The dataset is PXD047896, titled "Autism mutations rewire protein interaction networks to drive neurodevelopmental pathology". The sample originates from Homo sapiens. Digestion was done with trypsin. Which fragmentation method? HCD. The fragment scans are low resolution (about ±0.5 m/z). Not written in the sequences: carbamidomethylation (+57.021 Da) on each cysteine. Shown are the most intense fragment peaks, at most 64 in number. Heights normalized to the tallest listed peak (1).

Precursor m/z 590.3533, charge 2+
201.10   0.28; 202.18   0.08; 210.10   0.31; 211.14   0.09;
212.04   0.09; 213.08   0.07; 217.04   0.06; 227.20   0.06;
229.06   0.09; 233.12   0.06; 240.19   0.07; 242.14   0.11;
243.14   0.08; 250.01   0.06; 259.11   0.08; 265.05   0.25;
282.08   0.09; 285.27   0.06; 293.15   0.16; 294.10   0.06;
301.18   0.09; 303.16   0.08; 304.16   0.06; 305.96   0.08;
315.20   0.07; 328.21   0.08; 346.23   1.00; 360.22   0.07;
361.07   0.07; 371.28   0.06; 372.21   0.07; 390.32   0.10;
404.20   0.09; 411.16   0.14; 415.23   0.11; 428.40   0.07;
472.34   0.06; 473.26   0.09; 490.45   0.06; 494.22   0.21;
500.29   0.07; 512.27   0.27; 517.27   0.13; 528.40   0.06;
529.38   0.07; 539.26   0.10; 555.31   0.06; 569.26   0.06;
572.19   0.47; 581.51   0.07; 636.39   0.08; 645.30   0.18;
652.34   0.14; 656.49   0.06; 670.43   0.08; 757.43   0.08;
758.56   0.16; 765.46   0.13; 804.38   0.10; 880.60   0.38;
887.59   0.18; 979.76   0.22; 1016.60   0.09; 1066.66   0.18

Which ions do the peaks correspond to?
201.10 (b2), 282.08 (b3-H2O), 293.15 (y2-NH3), 411.16 (y3), 415.23 (b4), 490.45 (y8++), 500.29 (a5), 517.27 (b9++), 528.40 (b5), 539.26 (y4), 581.51 (p-H2O++), 652.34 (y5), 765.46 (y6), 880.60 (y7), 1016.60 (b9-NH3), 1066.66 (y9)

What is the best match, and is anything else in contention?
LSVDLIKTYK - confident, 99%

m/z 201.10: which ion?
At m/z 201.10 the ion is b2, which denotes the first 2 residues (LS), charge 1+.